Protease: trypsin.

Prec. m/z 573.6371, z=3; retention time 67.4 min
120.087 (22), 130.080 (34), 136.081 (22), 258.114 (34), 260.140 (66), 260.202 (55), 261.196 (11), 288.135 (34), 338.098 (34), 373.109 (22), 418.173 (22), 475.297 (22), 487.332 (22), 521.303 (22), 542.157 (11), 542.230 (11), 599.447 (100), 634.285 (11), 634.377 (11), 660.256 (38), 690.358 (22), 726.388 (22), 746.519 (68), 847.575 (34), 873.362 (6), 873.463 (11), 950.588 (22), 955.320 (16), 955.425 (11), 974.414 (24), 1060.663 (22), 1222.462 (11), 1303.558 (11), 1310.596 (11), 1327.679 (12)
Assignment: TWEQDPDTFLIIIK
Certainty: 0.90
Elemental formula: C81H123N17O24; Calculated mass: 1717.8927 Da; Error: -1.9 ppm; Intensity explained: 46%; Cleavages seen: 6 of 13; Observed mass: 1717.889 Da
Fragment assignments: 599.447: y5; 746.519: y6; 260.140: a2; 260.202: y2; 660.256: b5; 288.135: b2; 847.575: y7; 487.332: internal FLII